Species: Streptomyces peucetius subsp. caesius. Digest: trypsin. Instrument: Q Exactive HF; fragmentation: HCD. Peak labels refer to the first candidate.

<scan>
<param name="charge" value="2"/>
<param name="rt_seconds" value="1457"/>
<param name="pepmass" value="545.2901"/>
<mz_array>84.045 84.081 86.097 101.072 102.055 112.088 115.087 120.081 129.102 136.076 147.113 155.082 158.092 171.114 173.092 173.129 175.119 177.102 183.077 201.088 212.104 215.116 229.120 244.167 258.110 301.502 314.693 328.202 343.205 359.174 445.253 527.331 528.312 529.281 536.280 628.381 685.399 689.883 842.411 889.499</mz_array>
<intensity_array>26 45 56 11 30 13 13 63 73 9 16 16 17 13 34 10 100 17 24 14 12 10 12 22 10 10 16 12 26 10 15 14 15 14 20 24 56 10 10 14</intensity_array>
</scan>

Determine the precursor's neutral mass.
Subtract 1.00728 from the m/z and multiply the result by 2: 1088.566 Da.

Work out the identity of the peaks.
{"175.119": "y_1", "628.381": "y_5", "314.693": "y_5++", "685.399": "y_6", "343.205": "y_6++", "889.499": "y_8", "445.253": "y_8++", "201.088": "b_2", "258.110": "b_3", "158.092": "y_1-NH3", "183.077": "b_2-H2O", "102.055": "a_1", "173.092": "a_2", "536.280": "p-H2O++", "155.082": "GP internal", "229.120": "EV internal", "359.174": "GFGP internal", "84.045": "imm. E-H2O", "84.081": "imm. K-NH3", "112.088": "imm. R-NH3", "120.081": "imm. F"}

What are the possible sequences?
EAGFGPEVKR - secure, 99%

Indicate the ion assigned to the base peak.
m/z 175.119 is y_1: the last residue (R), charge 1+.

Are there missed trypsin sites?
1 left uncut: after K9.